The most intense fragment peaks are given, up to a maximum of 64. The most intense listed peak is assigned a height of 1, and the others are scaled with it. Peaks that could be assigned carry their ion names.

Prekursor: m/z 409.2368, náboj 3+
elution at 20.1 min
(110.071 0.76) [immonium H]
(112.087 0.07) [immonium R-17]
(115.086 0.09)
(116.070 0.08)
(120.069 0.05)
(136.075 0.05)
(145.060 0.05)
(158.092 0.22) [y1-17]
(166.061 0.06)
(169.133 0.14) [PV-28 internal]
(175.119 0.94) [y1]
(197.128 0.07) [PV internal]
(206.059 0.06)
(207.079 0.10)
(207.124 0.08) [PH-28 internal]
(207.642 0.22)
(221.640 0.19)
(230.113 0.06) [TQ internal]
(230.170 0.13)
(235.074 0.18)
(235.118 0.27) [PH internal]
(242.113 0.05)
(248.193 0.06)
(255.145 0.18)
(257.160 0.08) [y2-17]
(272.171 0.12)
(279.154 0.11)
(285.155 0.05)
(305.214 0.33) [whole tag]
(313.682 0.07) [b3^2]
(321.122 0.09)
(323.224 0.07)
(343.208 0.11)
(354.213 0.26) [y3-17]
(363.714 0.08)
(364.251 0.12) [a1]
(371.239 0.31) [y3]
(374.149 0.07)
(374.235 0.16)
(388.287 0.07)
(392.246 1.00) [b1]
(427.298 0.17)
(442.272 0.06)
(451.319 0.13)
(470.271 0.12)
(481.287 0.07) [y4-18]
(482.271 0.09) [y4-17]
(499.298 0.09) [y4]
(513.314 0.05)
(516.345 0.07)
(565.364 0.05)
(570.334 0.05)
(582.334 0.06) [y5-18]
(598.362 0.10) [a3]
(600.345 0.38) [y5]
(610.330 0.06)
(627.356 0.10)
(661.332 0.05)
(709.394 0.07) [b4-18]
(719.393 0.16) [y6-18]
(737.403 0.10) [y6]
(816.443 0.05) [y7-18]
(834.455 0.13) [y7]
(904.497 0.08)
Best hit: (tmtpro)-SPHTQPVR
Posterior probability: 99%
Formula: C47[13C]7H89N15[15N]2O15 | Calculated mass: 1224.6900 Da | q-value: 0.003 | Protein: Proliferation marker protein Ki-67 (Mki67, E9PVX6) | Taxon: Mus musculus | Measured neutral mass: 1224.689 Da

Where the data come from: Organism(s): Mus musculus. Recorded for this sample: material: chondrocytes; extract: total protein (unenriched); fraction: 09. The enzyme used for digestion was trypsin. Source instrument: Orbitrap Fusion Lumos.